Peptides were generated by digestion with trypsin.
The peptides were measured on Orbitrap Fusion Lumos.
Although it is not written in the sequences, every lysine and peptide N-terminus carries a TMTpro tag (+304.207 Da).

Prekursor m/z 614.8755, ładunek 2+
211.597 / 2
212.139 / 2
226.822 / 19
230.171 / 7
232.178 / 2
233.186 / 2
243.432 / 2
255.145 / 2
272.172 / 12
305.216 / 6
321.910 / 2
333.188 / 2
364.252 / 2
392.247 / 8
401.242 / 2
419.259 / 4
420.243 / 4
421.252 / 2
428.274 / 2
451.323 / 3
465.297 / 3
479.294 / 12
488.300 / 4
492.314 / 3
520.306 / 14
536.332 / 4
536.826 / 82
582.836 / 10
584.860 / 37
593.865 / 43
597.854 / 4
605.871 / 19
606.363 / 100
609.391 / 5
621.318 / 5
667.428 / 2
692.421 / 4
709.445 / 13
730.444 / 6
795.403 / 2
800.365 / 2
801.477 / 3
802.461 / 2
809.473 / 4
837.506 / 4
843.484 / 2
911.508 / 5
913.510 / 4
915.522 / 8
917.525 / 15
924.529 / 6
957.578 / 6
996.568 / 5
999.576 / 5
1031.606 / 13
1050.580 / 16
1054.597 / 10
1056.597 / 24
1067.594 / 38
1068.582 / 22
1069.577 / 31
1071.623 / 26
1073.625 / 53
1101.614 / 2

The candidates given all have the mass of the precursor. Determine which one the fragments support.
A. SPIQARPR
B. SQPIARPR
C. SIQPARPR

Option B: SQPIARPR.

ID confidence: 95%
Identified fragments:
* 606.363 = precursor-NH3++
* 605.871 = precursor-H2O++
* 520.306 = b2
* 709.445 = y6
* 272.172 = y2
* 479.294 = b6++
* 392.247 = b1
* 730.444 = b4
* 305.216 = tag ion
* 957.578 = b6
* 837.506 = y7
* 419.259 = y7++
* 692.421 = y6-NH3
* 801.477 = b5
* 492.314 = a2
* 428.274 = y3
* 255.145 = y2-NH3
* 364.252 = a1